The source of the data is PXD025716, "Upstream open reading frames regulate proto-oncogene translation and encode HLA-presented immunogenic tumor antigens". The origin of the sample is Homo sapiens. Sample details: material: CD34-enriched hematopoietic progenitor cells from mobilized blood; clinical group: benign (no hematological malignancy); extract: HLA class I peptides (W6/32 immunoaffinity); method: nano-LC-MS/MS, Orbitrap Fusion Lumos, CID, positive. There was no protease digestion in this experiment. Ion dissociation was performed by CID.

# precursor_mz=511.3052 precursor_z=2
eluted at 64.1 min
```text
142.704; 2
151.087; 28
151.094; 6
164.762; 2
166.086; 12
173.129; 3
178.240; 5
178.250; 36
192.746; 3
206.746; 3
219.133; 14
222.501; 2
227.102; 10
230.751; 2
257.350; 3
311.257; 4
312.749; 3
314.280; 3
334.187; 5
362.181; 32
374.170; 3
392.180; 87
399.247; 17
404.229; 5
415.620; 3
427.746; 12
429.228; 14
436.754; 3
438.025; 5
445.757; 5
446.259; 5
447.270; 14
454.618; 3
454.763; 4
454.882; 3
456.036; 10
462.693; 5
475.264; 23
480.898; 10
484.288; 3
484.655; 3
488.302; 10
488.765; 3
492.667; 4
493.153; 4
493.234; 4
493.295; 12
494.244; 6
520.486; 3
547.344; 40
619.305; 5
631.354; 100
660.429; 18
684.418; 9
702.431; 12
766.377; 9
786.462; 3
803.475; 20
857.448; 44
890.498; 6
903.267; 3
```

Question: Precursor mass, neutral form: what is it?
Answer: Using (m/z − 1.00728) × 2, the mass is 1020.596 Da.

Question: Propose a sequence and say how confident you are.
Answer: (-17.03)-QLHIKVTSL, 99%

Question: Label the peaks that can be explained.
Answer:
m/z 219.133: y2
m/z 334.187: a3
m/z 362.181: b3
m/z 399.247: y7++
m/z 436.754: b8-H2O++
m/z 445.757: b8++
m/z 446.259: b8++ M+1
m/z 447.270: y8-NH3++
m/z 475.264: b4
m/z 547.344: y5
m/z 660.429: y6
m/z 684.418: b6-H2O
m/z 702.431: b6
m/z 803.475: b7
Likely also present: KQFGGLPEF (2+, m/z 511.77): y1 166.086, y3 392.180, b3 404.229, y6 619.305, b6 631.354, y7 766.377, b8 857.448